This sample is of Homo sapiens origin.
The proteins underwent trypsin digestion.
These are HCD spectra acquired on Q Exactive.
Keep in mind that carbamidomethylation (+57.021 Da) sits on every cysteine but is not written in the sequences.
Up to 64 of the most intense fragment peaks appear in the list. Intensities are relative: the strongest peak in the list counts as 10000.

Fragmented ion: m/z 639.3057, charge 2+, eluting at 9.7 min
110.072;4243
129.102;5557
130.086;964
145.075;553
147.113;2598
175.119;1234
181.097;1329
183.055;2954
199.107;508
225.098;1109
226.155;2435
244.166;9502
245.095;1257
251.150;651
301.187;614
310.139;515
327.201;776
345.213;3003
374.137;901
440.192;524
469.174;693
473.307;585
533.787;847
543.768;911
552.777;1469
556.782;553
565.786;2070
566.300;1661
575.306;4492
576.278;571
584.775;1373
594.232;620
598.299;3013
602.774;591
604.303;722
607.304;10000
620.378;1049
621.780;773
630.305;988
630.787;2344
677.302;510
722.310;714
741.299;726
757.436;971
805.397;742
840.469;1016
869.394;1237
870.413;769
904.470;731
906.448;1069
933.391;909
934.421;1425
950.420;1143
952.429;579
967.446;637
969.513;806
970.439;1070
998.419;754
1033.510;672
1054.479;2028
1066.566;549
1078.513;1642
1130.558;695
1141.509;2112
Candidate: M(+15.99)PEM(+15.99)HFKTPK, probability 99%
PTMs: oxidation on M1 and oxidation on M4; Elemental formula: C56H88N14O16S2; Error: +1.9 ppm; Backbone bonds with an ion: 9 of 9; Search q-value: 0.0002; Source protein: Neuroblast differentiation-associated protein AHNAK (AHNAK, Q09666); Residues the ladder does not order: none
Peak identities: 147.113 [y1+], 244.166 [y2+], 345.213 [y3+], 473.307 [y4+], 620.378 [y5+], 757.436 [y6+], 904.470 [y7+], 1033.510 [y8+], 1130.558 [y9+], 565.786 [y9++], 245.095 [b2+], 374.137 [b3+], 933.391 [b7+], 129.102 [y1-H2O+], 130.086 [y1-NH3+], 226.155 [y2-H2O+], 327.201 [y3-H2O+], 840.469 [y7-CH4SO+], 969.513 [y8-CH4SO+], 1066.566 [y9-CH4SO+], 533.787 [y9-CH4SO++], 556.782 [y9-H2O++], 181.097 [b2-CH4SO+], 310.139 [b3-CH4SO+], 594.232 [b5-CH4SO+], 741.299 [b6-CH4SO+], 869.394 [b7-CH4SO+], 970.439 [b8-CH4SO+], 607.304 [parent-CH4SO++], 630.305 [parent-H2O++], 630.787 [parent-NH3++], 110.072 [imm(H)]
Another precursor seems to contribute: HSSTFDQTAER, charge 2, m/z 639.79; its peaks: 175.119 [y1+], 225.098 [b2+], 604.303 [y5+], 967.446 [y8+], 1054.479 [y9+], 1141.509 [y10+]